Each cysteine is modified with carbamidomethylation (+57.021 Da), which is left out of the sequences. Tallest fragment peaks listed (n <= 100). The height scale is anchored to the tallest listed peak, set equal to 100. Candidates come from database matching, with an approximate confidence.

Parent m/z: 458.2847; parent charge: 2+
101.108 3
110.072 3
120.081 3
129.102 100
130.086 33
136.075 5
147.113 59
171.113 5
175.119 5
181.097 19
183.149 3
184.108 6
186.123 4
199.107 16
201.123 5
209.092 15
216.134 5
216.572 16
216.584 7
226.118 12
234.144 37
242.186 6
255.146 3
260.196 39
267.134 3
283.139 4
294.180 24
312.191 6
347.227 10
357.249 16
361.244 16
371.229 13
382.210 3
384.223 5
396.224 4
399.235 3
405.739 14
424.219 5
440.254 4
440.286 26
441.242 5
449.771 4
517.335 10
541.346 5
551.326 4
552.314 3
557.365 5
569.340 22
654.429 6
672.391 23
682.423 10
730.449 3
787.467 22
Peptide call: KGNVGLISK (0.99)
Modified residues: none | Formula: C40H74N12O12 | Error: -0.1 ppm | Matched intensity: 54% | Cleavages seen: 6 of 8 | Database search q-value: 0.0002 | Protein match: Succinate--CoA ligase [ADP-forming] subunit alpha (sucD, B9L5I5) | Location: 145-153 | Precursor neutral mass: 914.555 Da | Order taken from the database: N3-V4, G5-L6
Peak assignments:
147.113: y1
234.144: y2
347.227: y3
517.335: y5
730.449: y7
787.467: y8
186.123: b2
399.235: b4
569.340: b6
682.423: b7
129.102: y1-18
130.086: y1-17
216.134: y2-18
283.139: b3-17
382.210: b4-17
551.326: b6-18
552.314: b6-17
101.108: a1
541.346: a6
654.429: a7
449.771: p-17^2
371.229: int. GLIS
384.223: int. NVGL

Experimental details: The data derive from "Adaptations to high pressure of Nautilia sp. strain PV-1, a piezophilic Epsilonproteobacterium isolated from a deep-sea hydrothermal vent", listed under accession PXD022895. The origin of the sample is Nautilia sp. PV-1. Protease for the digest: trypsin. The experiment used Q Exactive HF as its mass spectrometer.